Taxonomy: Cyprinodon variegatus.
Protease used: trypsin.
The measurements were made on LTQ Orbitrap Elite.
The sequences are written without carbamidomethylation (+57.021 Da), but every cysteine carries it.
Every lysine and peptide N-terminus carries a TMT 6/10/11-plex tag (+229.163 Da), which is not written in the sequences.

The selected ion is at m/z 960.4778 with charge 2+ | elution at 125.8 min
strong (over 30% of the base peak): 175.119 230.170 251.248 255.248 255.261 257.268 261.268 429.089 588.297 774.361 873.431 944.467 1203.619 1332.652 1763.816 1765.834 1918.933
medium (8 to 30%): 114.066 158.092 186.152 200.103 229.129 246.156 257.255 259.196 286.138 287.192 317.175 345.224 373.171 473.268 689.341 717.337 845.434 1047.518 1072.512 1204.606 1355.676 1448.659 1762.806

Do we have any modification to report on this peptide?
Negative.

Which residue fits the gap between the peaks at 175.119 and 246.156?
The distance between the peaks is 71.037, which fits the residue mass of alanine (A), 71.037.

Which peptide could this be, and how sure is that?
GWDEGVAQMSVGEVAR
P(correct): 99%

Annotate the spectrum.
158.092 is y(1)-NH3+ | 175.119 is y(1)+ | 229.129 is y(2)-NH3+ | 230.170 is intact tag | 246.156 is y(2)+ | 259.196 is a(1)+ | 286.138 is internal EGV | 287.192 is b(1)+ | 345.224 is y(3)+ | 373.171 is internal SVGE | 473.268 is b(2)+ | 588.297 is b(3)+ | 689.341 is a(4)+ | 717.337 is b(4)+ | 774.361 is b(5)+ | 845.434 is a(6)+ | 873.431 is b(6)+ | 944.467 is b(7)+ | 1047.518 is y(10)+ | 1072.512 is b(8)+ | 1203.619 is y(12)+ | 1332.652 is y(13)+

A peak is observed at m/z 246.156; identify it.
The peak at m/z 246.156 comes from y(2)+, that is, the last 2 residues (AR), charge 1+.

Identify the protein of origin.
peptidylprolyl isomerase (A0A3Q2GBB0), residues 59 to 74.